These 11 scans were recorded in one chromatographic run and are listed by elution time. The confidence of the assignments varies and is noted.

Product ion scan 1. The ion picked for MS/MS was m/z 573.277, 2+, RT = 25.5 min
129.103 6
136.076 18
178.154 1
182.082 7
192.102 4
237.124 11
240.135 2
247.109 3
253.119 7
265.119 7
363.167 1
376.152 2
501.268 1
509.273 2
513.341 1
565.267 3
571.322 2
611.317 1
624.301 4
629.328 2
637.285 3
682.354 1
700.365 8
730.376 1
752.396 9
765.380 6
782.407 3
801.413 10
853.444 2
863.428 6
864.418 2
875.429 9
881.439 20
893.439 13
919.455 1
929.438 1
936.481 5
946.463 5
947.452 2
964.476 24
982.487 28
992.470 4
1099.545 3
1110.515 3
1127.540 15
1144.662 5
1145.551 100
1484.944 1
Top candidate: YTEKDKQAY, firm, 99%
PTMs: none; Formula: C51H76N12O18; Intensity explained: 78%; Neutral mass: 1144.539 Da
What each peak is:
- 136.076: immonium Y
- 182.082: y1
- 237.124: a2
- 247.109: b2-H2O
- 253.119: y2
- 265.119: b2
- 363.167: y3-H2O
- 376.152: b3-H2O
- 501.268: internal EKDK
- 509.273: y4
- 624.301: y5
- 637.285: b5
- 752.396: y6
- 765.380: b6
- 863.428: y7-H2O
- 864.418: y7-NH3
- 875.429: b7-H2O
- 881.439: y7
- 893.439: b7
- 936.481: a8
- 946.463: b8-H2O
- 947.452: b8-NH3
- 964.476: b8
- 982.487: y8
- 1145.551: p

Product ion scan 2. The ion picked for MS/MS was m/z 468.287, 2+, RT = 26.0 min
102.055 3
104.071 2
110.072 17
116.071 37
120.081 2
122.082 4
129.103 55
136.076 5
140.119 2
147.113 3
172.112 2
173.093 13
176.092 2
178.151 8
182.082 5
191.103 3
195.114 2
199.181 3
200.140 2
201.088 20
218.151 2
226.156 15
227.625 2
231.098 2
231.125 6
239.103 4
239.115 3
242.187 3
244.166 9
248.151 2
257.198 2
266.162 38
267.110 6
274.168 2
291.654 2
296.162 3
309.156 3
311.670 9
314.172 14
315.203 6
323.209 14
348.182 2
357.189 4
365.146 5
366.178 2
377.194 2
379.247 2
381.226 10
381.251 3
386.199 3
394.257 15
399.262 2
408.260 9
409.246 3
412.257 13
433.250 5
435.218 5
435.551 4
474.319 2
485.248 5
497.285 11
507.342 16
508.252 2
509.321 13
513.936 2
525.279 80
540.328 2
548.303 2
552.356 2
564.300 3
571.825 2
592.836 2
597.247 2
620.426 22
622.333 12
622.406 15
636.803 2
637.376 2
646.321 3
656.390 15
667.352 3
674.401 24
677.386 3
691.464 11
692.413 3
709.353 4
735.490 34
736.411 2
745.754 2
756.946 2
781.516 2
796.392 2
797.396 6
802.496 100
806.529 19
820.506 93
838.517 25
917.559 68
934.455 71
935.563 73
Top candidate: EALIKHKP, firm, 99%
PTMs: none; Formula: C43H74N12O11; Intensity explained: 40%; Neutral mass: 934.559 Da
What each peak is:
- 102.055: a1
- 110.072: immonium H
- 116.071: y1
- 173.093: a2
- 201.088: b2
- 226.156: y2-H2O
- 244.166: y2
- 296.162: b3-H2O
- 314.172: b3
- 379.247: internal IKH
- 381.226: y3
- 394.257: internal KHK
- 409.246: b4-H2O
- 507.342: internal IKHK
- 509.321: y4
- 622.406: y5
- 674.401: b6-H2O
- 692.413: b6
- 735.490: y6
- 802.496: b7-H2O
- 806.529: y7
- 820.506: b7

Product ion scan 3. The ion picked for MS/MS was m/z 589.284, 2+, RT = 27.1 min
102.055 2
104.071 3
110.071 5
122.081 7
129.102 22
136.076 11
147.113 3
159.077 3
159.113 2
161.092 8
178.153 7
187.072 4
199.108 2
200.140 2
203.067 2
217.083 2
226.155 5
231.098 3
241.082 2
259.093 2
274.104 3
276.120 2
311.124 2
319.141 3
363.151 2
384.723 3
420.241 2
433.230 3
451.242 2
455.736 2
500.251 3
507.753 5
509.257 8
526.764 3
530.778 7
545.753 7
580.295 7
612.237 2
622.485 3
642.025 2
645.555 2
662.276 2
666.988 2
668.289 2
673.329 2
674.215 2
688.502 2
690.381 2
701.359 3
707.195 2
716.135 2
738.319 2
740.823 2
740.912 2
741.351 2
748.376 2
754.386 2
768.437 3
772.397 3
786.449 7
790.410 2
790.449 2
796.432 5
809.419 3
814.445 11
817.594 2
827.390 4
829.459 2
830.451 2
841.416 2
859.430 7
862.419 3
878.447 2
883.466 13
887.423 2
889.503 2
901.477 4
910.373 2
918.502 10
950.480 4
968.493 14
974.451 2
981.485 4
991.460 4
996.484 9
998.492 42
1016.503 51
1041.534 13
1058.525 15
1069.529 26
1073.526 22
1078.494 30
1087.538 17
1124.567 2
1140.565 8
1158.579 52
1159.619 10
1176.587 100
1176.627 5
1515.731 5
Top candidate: VSENSRVSHY, good, 90%
PTMs: none; Formula: C49H76N16O18; Intensity explained: 14%; Neutral mass: 1176.553 Da
What each peak is:
- 102.055: immonium E
- 110.071: immonium H
- 136.076: immonium Y
- 159.113: a2
- 319.141: y2
- 673.329: b6
- 748.376: y6
- 754.386: b7-H2O
- 772.397: b7
- 841.416: b8-H2O
- 859.430: b8
- 862.419: y7
- 968.493: a9
- 991.460: y8
- 996.484: b9
- 1078.494: y9

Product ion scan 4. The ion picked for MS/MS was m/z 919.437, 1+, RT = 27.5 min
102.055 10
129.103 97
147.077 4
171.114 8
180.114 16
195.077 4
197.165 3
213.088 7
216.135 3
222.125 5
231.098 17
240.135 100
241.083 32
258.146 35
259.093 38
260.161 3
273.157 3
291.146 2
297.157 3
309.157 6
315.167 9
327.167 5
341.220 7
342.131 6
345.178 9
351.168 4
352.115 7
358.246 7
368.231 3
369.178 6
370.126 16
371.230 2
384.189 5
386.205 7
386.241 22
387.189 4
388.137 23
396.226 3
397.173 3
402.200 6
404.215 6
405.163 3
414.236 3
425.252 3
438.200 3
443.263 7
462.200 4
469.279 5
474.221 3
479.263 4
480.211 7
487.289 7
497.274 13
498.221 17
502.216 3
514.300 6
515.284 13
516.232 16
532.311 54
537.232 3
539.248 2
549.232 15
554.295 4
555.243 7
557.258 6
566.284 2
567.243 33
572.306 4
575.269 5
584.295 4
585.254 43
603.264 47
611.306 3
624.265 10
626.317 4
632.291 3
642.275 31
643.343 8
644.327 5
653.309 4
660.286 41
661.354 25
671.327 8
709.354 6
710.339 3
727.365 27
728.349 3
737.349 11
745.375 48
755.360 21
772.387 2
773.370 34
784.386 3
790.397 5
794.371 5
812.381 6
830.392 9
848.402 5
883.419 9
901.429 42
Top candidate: EEEKSGLGA, fair, 80% / EEEKSGLQ, speculative, 20%
The evidence is split between these peptides.
Neutral mass: 918.430 Da
What each peak is under the best match:
- 102.055: a1
- 147.077: y2
- 171.114: internal GL
- 216.135: internal KS
- 231.098: a2
- 240.135: internal EK-H2O
- 258.146: internal EK
- 259.093: b2
- 260.161: y3
- 273.157: internal KSG
- 315.167: internal SGLG
- 327.167: internal EKS-H2O
- 345.178: internal EKS
- 369.178: internal EEK-H2O
- 386.205: y5-H2O
- 386.241: internal KSGL
- 387.189: internal EEK
- 388.137: b3
- 402.200: internal EKSG
- 404.215: y5
- 474.221: internal EEKS
- 498.221: b4-H2O
- 514.300: y6-H2O
- 515.284: y6-NH3
- 516.232: b4
- 532.311: y6
- 575.269: a5
- 585.254: b5-H2O
- 603.264: b5
- 632.291: a6
- 642.275: b6-H2O
- 643.343: y7-H2O
- 644.327: y7-NH3
- 660.286: b6
- 661.354: y7
- 745.375: a7
- 755.360: b7-H2O
- 772.387: y8-H2O
- 773.370: b7
- 790.397: y8
- 812.381: b8-H2O
- 830.392: b8
- 901.429: p-H2O

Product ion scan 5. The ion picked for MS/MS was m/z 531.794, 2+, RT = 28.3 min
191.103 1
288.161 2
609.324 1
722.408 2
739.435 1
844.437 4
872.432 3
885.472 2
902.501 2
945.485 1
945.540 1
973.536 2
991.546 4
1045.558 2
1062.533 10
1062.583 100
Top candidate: RRNQAIYAA, good, 90%
PTMs: none; Formula: C45H75N17O13; Intensity explained: 80%; Neutral mass: 1061.573 Da
What each peak is:
- 609.324: b5-NH3
- 722.408: b6-NH3
- 739.435: b6
- 885.472: b7-NH3
- 902.501: b7
- 945.540: a8
- 973.536: b8
- 1062.583: p

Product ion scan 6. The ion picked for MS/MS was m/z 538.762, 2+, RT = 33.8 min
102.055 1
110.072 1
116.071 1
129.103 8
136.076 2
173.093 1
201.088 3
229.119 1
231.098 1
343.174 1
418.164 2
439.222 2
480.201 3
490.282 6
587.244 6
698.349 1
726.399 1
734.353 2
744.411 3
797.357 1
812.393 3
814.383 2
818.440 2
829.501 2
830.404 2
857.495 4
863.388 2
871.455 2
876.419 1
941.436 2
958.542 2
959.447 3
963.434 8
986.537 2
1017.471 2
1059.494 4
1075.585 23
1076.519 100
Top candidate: RADEDARMI, good, 90%
PTMs: none; Formula: C42H73N15O16S; Intensity explained: 56%; Neutral mass: 1075.509 Da
What each peak is:
- 102.055: immonium E
- 343.174: b3
- 490.282: y4
- 587.244: b5
- 734.353: y6
- 797.357: b7-NH3
- 814.383: b7
- 1076.519: p

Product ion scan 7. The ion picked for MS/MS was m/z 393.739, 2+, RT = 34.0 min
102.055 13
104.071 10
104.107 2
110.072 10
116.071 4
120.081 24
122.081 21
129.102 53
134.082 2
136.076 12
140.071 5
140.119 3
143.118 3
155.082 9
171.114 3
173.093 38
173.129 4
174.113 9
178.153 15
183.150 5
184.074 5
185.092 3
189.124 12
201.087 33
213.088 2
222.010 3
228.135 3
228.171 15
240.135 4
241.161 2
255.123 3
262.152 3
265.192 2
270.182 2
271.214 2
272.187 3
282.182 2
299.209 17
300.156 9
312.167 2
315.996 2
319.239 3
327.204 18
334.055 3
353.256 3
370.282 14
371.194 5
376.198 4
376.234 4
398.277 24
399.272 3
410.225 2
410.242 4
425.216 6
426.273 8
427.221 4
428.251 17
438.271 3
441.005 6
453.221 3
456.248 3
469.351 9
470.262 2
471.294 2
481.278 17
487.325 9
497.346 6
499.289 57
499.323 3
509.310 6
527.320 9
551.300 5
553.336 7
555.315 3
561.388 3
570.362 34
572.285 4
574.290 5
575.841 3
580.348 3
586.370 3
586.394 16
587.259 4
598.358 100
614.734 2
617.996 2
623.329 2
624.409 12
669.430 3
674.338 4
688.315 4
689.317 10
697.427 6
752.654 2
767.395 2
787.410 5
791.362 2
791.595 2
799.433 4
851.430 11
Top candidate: AEVKAVVA, firm, 99%
PTMs: none; Formula: C35H63N9O11; Intensity explained: 47%; Neutral mass: 785.463 Da
What each peak is:
- 102.055: immonium E
- 171.114: y2-H2O
- 173.093: a2
- 189.124: y2
- 201.087: b2
- 270.182: y3-H2O
- 299.209: internal VKA
- 300.156: b3
- 398.277: internal VKAV
- 410.242: b4-H2O
- 428.251: b4
- 471.294: a5
- 481.278: b5-H2O
- 487.325: y5
- 499.289: b5
- 570.362: a6
- 580.348: b6-H2O
- 586.394: y6
- 598.358: b6
- 669.430: a7
- 697.427: b7

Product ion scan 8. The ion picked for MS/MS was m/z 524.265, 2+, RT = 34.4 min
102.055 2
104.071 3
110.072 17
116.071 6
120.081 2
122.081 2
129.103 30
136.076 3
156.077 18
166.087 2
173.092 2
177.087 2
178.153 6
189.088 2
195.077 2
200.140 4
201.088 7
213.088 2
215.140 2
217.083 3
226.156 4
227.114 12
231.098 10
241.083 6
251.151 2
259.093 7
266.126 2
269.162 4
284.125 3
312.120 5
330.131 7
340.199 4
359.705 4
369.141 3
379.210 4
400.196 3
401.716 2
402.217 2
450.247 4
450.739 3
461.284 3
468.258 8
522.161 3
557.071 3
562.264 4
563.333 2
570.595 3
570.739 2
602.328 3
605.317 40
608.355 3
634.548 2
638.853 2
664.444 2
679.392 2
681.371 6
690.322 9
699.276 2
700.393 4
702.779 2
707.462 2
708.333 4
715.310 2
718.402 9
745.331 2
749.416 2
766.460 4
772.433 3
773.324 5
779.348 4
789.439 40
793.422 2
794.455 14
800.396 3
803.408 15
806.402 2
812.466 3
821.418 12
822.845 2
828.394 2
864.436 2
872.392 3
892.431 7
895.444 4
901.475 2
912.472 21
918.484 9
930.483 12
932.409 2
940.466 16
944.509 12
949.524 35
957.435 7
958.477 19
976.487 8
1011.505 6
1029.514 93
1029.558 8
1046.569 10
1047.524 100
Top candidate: EEALHQLHA, firm, 99%
PTMs: none; Formula: C45H70N14O15; Intensity explained: 47%; Neutral mass: 1046.515 Da
What each peak is:
- 102.055: a1
- 110.072: immonium H
- 227.114: y2
- 231.098: a2
- 241.083: b2-H2O
- 259.093: b2
- 312.120: b3-H2O
- 330.131: b3
- 340.199: y3
- 359.705: y6^2
- 379.210: internal LHQ
- 450.247: y4-H2O
- 450.739: y8-H2O^2
- 468.258: y4
- 562.264: b5-H2O
- 605.317: y5
- 690.322: b6-H2O
- 708.333: b6
- 718.402: y6
- 789.439: y7
- 793.422: a7
- 803.408: b7-H2O
- 821.418: b7
- 918.484: y8
- 930.483: a8
- 940.466: b8-H2O
- 958.477: b8
- 1047.524: p

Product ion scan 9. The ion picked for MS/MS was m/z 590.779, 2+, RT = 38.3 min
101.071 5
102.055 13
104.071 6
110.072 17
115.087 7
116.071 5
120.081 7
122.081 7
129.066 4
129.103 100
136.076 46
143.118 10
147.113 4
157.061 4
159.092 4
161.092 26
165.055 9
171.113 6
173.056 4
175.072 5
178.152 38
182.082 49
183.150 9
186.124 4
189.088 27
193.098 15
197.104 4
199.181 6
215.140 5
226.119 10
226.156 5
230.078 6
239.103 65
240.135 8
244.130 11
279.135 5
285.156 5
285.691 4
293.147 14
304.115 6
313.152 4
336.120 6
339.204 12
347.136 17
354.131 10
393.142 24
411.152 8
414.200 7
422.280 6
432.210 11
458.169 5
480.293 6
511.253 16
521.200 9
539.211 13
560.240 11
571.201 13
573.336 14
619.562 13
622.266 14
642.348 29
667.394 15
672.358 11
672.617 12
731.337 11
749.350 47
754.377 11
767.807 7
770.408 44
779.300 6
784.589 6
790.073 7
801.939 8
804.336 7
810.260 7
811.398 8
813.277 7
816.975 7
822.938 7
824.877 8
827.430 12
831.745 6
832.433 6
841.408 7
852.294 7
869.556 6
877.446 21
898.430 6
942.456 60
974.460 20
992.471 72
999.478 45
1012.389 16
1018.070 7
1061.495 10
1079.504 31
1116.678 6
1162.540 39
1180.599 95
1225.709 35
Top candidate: TSDKPLQGDGY, firm, 99%
PTMs: none; Formula: C50H77N13O20; Intensity explained: 49%; Neutral mass: 1179.543 Da
What each peak is:
- 101.071: immonium Q
- 136.076: immonium Y
- 161.092: a2
- 173.056: internal GD
- 182.082: y1
- 189.088: b2
- 226.156: internal KP
- 230.078: internal GDG
- 239.103: y2
- 244.130: internal DK
- 304.115: b3
- 336.120: y3-H2O
- 339.204: internal PLQ
- 354.131: y3
- 393.142: y4-H2O
- 411.152: y4
- 414.200: b4-H2O
- 432.210: b4
- 511.253: b5-H2O
- 521.200: y5-H2O
- 539.211: y5
- 642.348: b6
- 731.337: y7-H2O
- 749.350: y7
- 770.408: b7
- 827.430: b8
- 877.446: y8
- 942.456: b9
- 974.460: y9-H2O
- 992.471: y9
- 999.478: b10
- 1061.495: y10-H2O
- 1079.504: y10

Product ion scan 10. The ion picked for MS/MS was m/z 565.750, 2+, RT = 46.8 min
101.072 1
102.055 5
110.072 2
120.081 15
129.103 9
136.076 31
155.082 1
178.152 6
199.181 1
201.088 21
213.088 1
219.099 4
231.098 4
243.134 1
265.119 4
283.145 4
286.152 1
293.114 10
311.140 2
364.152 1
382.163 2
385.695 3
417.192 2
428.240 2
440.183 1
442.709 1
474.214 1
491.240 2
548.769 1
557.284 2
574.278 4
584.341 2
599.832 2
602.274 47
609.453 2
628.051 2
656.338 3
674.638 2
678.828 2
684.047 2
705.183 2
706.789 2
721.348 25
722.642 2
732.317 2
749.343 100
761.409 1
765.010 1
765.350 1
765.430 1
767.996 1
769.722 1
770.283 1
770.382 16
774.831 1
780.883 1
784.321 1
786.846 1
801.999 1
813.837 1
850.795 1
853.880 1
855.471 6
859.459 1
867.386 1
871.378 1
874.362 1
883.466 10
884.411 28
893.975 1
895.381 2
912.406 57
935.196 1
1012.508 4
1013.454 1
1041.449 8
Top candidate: REMGQFYEA, firm, 99%
PTMs: none; Formula: C49H71N13O16S; Intensity explained: 76%; Neutral mass: 1129.485 Da
What each peak is:
- 101.072: immonium Q
- 102.055: immonium E
- 120.081: immonium F
- 136.076: immonium Y
- 201.088: y2-H2O
- 219.099: y2
- 265.119: internal YE-CO
- 283.145: internal FY-CO
- 286.152: b2
- 293.114: internal YE
- 311.140: internal FY
- 364.152: y3-H2O
- 382.163: y3
- 417.192: b3
- 440.183: internal FYE
- 474.214: b4
- 574.278: a5
- 602.274: b5
- 721.348: a6
- 732.317: b6-NH3
- 749.343: b6
- 884.411: a7
- 895.381: b7-NH3
- 912.406: b7
- 1013.454: a8
- 1041.449: b8

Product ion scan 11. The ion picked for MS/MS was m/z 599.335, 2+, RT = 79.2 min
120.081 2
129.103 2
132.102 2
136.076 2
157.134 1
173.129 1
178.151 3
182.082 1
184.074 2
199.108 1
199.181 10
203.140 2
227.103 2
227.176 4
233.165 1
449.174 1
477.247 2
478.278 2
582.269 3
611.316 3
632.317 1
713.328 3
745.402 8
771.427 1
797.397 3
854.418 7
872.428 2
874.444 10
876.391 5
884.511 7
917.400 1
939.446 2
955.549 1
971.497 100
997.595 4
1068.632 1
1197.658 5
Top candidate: LLPELRDWGV, good, 90%
PTMs: none; Formula: C56H88N14O15; Intensity explained: 69%; Neutral mass: 1196.655 Da
What each peak is:
- 199.108: internal PE-CO
- 199.181: a2
- 227.103: internal PE
- 227.176: b2
- 477.247: y8-H2O^2
- 611.316: internal PELRD
- 632.317: y5
- 745.402: y6
- 797.397: internal PELRDW
- 874.444: y7
- 971.497: y8

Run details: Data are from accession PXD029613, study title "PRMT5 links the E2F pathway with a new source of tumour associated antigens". The sample was obtained from Homo sapiens. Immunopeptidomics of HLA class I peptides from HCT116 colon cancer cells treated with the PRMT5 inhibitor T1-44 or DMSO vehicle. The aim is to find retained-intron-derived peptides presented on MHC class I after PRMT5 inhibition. HLA class I complexes immunoprecipitated with W6/32 antibody, eluted with acetic acid, peptides separated on ProSwift RP-1S into two pooled fractions (even/odd), label-free, Orbitrap Fusion Lumos. Sample details: strain: HCT116; material: colon cancer cells. The workflow contained no protease digestion step. Data were collected on Orbitrap Fusion Lumos.